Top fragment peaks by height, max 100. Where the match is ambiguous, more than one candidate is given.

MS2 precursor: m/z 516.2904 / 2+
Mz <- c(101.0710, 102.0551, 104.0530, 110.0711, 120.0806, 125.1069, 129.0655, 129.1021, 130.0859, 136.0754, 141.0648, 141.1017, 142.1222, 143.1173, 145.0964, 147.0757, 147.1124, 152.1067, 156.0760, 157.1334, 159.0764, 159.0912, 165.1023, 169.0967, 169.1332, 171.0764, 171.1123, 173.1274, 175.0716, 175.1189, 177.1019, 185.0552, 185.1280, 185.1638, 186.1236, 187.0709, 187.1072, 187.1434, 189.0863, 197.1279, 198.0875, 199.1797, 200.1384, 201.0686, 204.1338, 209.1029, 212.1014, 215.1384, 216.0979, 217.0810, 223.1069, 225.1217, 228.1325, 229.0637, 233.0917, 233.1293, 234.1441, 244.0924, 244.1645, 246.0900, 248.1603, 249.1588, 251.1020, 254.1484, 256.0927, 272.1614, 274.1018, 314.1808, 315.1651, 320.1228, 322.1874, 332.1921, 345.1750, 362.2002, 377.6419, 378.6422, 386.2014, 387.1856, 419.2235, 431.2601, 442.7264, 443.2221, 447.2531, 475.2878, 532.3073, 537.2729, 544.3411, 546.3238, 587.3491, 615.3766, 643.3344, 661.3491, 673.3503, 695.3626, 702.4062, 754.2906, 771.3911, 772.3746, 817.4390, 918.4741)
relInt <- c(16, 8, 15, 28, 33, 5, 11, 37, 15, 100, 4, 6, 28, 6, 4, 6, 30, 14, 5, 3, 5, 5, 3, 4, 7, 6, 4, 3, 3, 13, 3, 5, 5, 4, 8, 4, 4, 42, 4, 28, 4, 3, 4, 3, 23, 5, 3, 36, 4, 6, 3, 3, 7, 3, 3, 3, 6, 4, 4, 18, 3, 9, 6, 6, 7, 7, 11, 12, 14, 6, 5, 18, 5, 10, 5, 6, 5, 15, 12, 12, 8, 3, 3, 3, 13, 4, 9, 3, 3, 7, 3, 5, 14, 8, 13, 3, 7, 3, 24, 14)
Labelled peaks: 147.1124 = y1, 204.1338 = y2, 332.1921 = y3, 431.2601 = y4, 544.3411 = y5, 615.3766 = y6, 702.4062 = y7, 817.4390 = y8, 215.1384 = b2, 129.1021 = y1-H2O, 130.0859 = y1-NH3, 186.1236 = y2-H2O, 187.1072 = y2-NH3, 314.1808 = y3-H2O, 315.1651 = y3-NH3, 197.1279 = b2-H2O, 187.1434 = a2, 254.1484 = internal SAL-H2O, 256.0927 = internal DSA-H2O, 272.1614 = internal SAL, 274.1018 = internal DSA, 387.1856 = internal DSAL, 101.0710 = imm(Q)
Sequence: LTDSALVQGK
Est. probability: 99%
Next best: none
PTMs: none; Calculated mass: 1030.5659 Da; Precursor error: +0.4 ppm; Precursor neutral mass: 1030.566 Da; Stretches of unproven order: L1-T2

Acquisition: The proteins underwent trypsin digestion. Acquired on Q Exactive. Charge deconvolution was applied to those fragments whose charge was readable.